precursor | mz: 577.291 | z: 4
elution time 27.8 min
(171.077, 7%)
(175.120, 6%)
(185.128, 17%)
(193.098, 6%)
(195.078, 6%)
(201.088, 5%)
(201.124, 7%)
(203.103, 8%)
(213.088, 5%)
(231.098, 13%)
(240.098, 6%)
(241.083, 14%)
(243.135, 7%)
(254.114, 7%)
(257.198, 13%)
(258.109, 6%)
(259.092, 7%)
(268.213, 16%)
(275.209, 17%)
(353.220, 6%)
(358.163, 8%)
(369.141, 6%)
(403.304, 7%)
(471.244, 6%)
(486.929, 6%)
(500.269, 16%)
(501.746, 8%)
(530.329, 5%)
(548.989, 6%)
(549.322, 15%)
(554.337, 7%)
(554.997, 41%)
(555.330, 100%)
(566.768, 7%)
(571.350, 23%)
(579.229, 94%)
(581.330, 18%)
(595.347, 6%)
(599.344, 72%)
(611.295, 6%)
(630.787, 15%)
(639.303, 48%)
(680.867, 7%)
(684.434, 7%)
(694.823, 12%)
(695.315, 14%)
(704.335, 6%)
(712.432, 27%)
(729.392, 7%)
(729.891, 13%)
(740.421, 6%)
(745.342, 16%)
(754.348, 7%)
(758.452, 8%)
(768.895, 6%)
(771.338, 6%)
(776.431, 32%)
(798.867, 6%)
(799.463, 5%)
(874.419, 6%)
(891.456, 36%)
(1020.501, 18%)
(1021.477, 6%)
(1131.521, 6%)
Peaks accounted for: {"275.209": "y2", "403.304": "y3", "776.431": "y7", "891.456": "y8", "1020.501": "y9", "639.303": "y12++", "754.348": "y14++", "500.269": "b4", "599.344": "b5", "712.432": "b6", "799.463": "b7", "257.198": "y2-H2O", "874.419": "y8-NH3", "501.746": "y9-H2O++", "1131.521": "y10-H2O", "566.768": "y10-NH3++", "630.787": "y12-NH3++", "694.823": "y13-H2O++", "695.315": "y13-NH3++", "745.342": "y14-H2O++", "353.220": "b3-H2O", "581.330": "b5-H2O", "571.350": "a5", "684.434": "a6", "201.088": "int AE", "201.124": "int LS", "203.103": "int TE-CO", "213.088": "int TE-H2O", "231.098": "int TE", "240.098": "int EGA-H2O", "241.083": "int EE-H2O", "243.135": "int LE", "258.109": "int EGA", "259.092": "int EE", "358.163": "int EEV", "471.244": "int LEEV"}
Assignment: KLEEVLSTEGAEEN(deam)GNSDKKK - 98%
PTMs: deamidation on N14
Calculated mass: 2305.1285 Da
Protein match: Protein phosphatase 1G (PPM1G, O15355)
Protein positions: 521-541
Organism: Homo sapiens
Measured neutral mass: 2305.135 Da

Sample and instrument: The sample comes from Homo sapiens. Protease used: trypsin. Fragmentation by HCD.